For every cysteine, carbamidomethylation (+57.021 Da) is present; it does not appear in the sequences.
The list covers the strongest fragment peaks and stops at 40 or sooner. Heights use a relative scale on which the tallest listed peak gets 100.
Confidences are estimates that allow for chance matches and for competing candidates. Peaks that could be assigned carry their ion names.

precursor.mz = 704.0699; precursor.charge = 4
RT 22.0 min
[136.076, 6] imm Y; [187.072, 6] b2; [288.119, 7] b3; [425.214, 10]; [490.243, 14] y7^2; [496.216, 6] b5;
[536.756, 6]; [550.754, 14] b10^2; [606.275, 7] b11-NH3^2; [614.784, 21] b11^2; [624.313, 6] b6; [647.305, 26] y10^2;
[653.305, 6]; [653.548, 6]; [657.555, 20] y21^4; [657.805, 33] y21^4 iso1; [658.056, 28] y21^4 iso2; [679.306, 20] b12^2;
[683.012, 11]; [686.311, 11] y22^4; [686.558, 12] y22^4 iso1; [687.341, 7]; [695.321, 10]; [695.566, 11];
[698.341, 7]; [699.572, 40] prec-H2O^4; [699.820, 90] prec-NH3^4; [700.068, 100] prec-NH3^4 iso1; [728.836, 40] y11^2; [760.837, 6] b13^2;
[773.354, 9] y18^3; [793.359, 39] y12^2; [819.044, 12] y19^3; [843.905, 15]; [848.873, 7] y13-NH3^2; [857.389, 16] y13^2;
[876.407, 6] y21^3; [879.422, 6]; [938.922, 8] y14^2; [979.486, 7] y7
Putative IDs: {"ADTAHKPSEYQEYGQEPYKCQQR": "99%"}
Error: -0.2 ppm | Observed mass: 2812.250 Da | Residues the ladder does not order: P7-E9, G14-E16, P17-R23

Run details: Precursors were fragmented using HCD. Source: synthetic peptides.